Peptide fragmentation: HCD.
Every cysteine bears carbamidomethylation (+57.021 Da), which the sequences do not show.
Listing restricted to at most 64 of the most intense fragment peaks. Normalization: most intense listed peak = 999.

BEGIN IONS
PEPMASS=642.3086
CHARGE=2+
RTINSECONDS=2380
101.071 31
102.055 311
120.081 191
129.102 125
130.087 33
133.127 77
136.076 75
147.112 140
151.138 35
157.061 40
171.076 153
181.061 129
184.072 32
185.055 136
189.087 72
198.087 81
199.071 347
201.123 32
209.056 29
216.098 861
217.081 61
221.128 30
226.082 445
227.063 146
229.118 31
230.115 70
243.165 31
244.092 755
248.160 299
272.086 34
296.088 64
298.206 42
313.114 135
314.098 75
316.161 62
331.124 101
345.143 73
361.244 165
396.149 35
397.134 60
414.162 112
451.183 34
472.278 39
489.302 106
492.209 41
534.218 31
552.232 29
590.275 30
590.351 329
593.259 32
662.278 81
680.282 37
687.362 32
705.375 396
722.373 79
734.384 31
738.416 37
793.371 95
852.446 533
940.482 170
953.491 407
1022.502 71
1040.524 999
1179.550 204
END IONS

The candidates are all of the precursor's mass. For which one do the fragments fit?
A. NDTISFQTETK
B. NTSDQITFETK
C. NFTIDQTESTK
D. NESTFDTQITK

The answer is D. Matching b and y ions: 4 for A, 4 for B, 3 for C and 11 for D.

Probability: 0.99
Peak identities:
y_1 147.112
y_2 248.160
y_3 361.244
y_4 489.302
y_5 590.351
y_6 705.375
y_7 852.446
y_8 953.491
y_9 1040.524
b_2 244.092
b_3 331.124
y_1-18 129.102
y_1-17 130.087
y_4-17 472.278
y_6-18 687.362
b_2-18 226.082
b_2-17 227.063
b_3-18 313.114
b_3-17 314.098
b_4-18 414.162
a_2 216.098
internal ST-18 171.076
internal ST 189.087
internal ES-18 199.071
internal ES 217.081
internal TQ 230.115
internal DTQ 345.143
internal STFD 451.183
internal FDTQ 492.209
Imm-Q 101.071
Imm-E 102.055
Imm-F 120.081